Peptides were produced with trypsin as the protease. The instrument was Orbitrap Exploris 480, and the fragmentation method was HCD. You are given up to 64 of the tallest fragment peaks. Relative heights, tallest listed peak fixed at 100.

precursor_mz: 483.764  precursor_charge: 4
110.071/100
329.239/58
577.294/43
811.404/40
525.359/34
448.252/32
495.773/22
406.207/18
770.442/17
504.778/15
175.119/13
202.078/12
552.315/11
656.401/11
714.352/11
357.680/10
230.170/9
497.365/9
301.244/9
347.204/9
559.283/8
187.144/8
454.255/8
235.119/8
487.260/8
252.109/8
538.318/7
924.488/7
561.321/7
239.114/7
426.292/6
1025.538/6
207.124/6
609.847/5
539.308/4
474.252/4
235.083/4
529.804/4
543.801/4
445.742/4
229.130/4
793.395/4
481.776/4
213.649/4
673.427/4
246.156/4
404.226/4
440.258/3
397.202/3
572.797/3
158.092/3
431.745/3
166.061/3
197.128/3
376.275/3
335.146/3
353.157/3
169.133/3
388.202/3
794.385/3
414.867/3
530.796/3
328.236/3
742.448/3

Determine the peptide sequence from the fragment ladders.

The neutral mass is 1931.027 Da for the 4+ precursor at m/z 483.764.

y series, C-terminal end first, starting from the mass of water plus a proton (19.018):
y1 175.119: +156.101 = R
y2 246.156: +71.037 = A
y3 347.204: +101.048 = T
y4 448.252: +101.048 = T
y5 577.294: +129.042 = a gap consistent with E
y6 714.352: +137.058 = H
y7 811.404: +97.052 = P
y8 924.488: +113.084 = L/I
y9 1025.538: +101.050 = T
Final y -> MH+: 906.50 = residues left unassigned

For the b series, read from the N-terminus and start from a proton (1.007):
b1 329.239: +328.232 = V with the terminal +229.16
b2 426.292: +97.053 = P
b3 525.359: +99.067 = V
b4 656.401: +131.042 = M
b5 770.442: +114.041 = N

Across the two ladders, b 770.442 to the complement of y 1025.538: 137.06 = H

Sequence with mass gaps: (+229.16)-VPVMNHTLPH[129.042]TTAR. Read L as L or I.

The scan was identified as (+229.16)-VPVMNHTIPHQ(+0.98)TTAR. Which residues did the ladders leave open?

129.042: Q(+0.98), 129.043 by calculation
Total: 1931.025 Da calculated, 1931.027 Da from the precursor.

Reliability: near certain
Interpreted peaks: 110.07 H immonium, 158.09 y1-NH3, 169.13 internal PV-CO, 175.12 y1, 197.13 internal PV, 207.12 internal PH-CO, 229.13 y2-NH3, 230.17 tag ion, 235.12 internal PH, 239.11 internal HT, 246.16 y2, 252.11 internal NH, 301.24 a1, 329.24 b1, 335.15 internal NHT-H2O, 347.20 y3, 353.16 internal NHT, 357.68 y6^2, 388.20 y10^3, 397.20 y7-H2O^2, 406.21 y7^2, 426.29 b2, 445.74 b6-NH3^2, 448.25 y4, 454.26 b6^2, 495.77 b7-H2O^2, 497.37 a3, 504.78 b7^2, 525.36 b3, 552.32 b8-H2O^2, 559.28 y5-H2O, 561.32 b8^2, 572.80 y10-H2O^2, 577.29 y5, 609.85 b9^2, 656.40 b4, 714.35 y6, 742.45 a5, 770.44 b5, 793.40 y7-H2O, 794.39 y7-NH3, 811.40 y7, 924.49 y8, 1025.54 y9